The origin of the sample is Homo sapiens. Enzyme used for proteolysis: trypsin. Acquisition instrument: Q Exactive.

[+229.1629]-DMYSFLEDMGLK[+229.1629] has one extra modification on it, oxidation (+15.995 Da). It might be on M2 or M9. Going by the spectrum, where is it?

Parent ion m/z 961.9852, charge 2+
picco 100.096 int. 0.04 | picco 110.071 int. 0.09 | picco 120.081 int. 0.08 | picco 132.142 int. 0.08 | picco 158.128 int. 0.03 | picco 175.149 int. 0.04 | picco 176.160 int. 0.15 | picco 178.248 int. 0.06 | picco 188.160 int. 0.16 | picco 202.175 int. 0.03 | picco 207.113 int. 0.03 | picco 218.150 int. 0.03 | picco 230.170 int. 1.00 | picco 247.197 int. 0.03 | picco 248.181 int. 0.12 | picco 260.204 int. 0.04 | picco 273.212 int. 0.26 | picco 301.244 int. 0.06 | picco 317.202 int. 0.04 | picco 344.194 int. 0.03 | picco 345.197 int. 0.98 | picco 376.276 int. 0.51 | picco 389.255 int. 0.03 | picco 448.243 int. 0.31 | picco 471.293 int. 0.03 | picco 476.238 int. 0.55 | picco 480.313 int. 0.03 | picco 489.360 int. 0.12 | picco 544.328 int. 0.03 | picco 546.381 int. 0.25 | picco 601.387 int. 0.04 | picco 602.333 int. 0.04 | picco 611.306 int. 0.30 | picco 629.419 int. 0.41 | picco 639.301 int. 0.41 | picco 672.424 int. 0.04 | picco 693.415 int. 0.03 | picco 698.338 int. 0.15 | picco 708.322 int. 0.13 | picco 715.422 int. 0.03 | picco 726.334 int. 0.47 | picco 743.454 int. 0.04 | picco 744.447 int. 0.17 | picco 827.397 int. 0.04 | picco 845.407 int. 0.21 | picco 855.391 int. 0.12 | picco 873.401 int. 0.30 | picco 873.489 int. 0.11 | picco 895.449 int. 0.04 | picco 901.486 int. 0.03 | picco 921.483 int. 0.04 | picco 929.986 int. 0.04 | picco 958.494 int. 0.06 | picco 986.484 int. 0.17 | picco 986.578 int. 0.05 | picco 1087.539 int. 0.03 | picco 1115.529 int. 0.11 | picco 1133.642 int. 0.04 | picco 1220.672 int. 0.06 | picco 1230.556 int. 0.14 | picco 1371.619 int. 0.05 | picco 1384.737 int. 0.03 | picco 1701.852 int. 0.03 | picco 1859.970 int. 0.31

The peptide is [+229.1629]-DMYSFLEDM[+15.9949]GLK[+229.1629]; the site is M9. When tested against b2 at 476.238, b3 at 639.301 and b4 at 726.334, the placement at M9 holds and the placement at M2 does not.

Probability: 99%
Fragment matches:
- y1 +K[+229.1629], 376.28
- y2 +L, 489.36
- y3 +G, 546.38
- y4 +M[+15.9949], 693.42
- b1 +[+229.1629]-D, 345.20
- b2 +M, 476.24
- b3 +Y, 639.30
- b4 +S, 726.33
- b5 +F, 873.40
- b6 +L, 986.48
- b7 +E, 1115.53
- b8 +D, 1230.56
- y4-CH4SO, 629.42
- y5-CH4SO, 744.45
- y6-CH4SO, 873.49
- y7-CH4SO, 986.58
- y8-CH4SO, 1133.64
- y9-CH4SO, 1220.67
- b4-H2O, 708.32
- b5-H2O, 855.39
- a1, 317.20
- a2, 448.24
- a3, 611.31
- a4, 698.34
- a5, 845.41
- a6, 958.49
- a7, 1087.54
- prec-CH4SO++, 929.99
- imm(F), 120.08
- tag ion, 230.17